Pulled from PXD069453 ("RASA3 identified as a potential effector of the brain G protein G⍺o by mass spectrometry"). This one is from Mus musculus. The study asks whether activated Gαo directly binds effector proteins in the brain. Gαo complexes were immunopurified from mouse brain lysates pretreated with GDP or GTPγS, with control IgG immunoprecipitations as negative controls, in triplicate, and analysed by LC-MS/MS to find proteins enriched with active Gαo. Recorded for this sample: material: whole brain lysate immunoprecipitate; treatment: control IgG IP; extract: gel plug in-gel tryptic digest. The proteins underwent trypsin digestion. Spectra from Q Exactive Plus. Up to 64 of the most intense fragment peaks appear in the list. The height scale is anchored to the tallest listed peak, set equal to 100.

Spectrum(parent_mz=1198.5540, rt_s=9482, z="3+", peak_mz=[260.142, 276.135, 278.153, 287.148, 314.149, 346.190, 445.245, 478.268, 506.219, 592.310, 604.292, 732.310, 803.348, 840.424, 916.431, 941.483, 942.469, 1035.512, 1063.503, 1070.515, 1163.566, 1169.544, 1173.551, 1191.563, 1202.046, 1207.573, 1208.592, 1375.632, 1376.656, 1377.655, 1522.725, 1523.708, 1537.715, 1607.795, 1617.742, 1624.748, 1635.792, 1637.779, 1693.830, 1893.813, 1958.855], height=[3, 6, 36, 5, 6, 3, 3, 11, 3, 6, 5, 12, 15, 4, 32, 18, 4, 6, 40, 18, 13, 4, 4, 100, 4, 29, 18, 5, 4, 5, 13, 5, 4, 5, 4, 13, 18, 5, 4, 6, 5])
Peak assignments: none
Hits: no reliable match
Observed mass: 3592.640 Da